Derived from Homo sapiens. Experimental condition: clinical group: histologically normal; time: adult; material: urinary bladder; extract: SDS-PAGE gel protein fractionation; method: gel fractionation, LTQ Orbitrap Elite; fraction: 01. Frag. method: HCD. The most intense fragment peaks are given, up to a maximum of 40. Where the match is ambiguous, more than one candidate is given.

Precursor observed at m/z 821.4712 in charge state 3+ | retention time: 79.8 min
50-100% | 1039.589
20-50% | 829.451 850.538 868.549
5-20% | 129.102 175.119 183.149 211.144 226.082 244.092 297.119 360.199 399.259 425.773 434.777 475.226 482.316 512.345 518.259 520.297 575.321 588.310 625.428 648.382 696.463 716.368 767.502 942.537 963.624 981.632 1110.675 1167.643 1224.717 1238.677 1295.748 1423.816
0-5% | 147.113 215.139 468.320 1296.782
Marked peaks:
ion	m/z
y1 +R	175.119
y3 +NA	360.199
y4 +D	475.226
y5 +I	588.310
y6 +Q	716.368
y7 +L	829.451
y8 +I	942.537
y9 +P	1039.589
y9^2	520.297
y10 +Q	1167.643
y11 +A	1238.677
b6	696.463
b7 +A	767.502
b8 +T	868.549
b8^2	434.777
b9 +I	981.632
b10 +E	1110.675
b11 +N	1224.717
b12 +A	1295.748
b12^2	648.382
b13 +Q	1423.816
y10-18^2	575.321
b8-18	850.538
b8-18^2	425.773
b9-18	963.624
b9-18^2	482.316
internal PI-28	183.149
internal PI	211.144
internal TI	215.139
internal EN-18	226.082
internal EN	244.092
internal ILQI	468.320
Peptide: RNKIIAATIENAQPILQIDNAR, fairly high
Calculated monoisotopic mass: 2461.3765 Da; Matched intensity: 89%; Source protein: Keratin, type I cytoskeletal 16 (KRT16, P08779); Protein positions: 175-196; Organism: Homo sapiens; Measured neutral mass: 2461.392 Da